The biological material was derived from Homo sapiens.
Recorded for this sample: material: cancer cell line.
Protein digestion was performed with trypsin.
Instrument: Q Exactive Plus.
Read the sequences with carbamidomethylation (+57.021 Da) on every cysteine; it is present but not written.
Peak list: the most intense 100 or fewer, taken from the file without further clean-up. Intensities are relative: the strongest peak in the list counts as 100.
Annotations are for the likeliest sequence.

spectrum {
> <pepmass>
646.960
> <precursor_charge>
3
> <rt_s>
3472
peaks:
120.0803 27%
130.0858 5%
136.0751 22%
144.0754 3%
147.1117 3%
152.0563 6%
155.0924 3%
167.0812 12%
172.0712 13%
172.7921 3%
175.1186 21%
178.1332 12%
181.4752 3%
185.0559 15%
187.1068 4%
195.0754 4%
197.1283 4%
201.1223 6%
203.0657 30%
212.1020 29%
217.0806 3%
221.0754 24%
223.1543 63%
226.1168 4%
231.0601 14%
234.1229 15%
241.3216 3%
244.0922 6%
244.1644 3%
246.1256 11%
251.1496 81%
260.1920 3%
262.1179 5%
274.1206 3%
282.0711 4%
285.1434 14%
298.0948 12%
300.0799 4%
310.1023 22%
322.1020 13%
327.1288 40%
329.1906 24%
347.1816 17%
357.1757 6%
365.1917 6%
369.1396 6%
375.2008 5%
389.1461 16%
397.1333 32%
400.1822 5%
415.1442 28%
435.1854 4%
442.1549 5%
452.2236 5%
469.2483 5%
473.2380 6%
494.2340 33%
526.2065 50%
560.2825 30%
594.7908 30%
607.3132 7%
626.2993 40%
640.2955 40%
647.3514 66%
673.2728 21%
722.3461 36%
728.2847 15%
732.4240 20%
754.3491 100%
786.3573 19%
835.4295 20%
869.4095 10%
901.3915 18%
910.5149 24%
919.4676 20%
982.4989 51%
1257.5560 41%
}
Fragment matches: 221.0754 -> y2+ +DS; 901.3915 -> y15++; 251.1496 -> b2+ +HL; 365.1917 -> b3+ +N; 494.2340 -> b4+ +E; 607.3132 -> b5+ +I; 722.3461 -> b6+ +D; 835.4295 -> b7+ +L; 982.4989 -> b8+ +F; 560.2825 -> b9++ +H; 640.2955 -> b10++ +C; 754.3491 -> b12++ +ID; 203.0657 -> y2-H2O+; 415.1442 -> y4-NH3+; 347.1816 -> b3-H2O+; 223.1543 -> a2+; 212.1020 -> int. PN; 244.0922 -> int. NE; 246.1256 -> int. CI-CO; 274.1206 -> int. CI; 298.0948 -> int. HC; 327.1288 -> int. DPN; 357.1757 -> int. LNE; 389.1461 -> int. CID; 442.1549 -> int. DPND; 526.2065 -> int. HCID; 120.0803 -> immonium F
Plausible peptides:
1. HLNEIDLFHCIDPNDS	0.99
Elemental formula: C83H123N23O29S
Monoisotopic mass: 1937.8578 Da
Intensity explained: 55%
Bonds covered: 12 of 15
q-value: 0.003
Species: Homo sapiens
Measured neutral mass: 1937.858 Da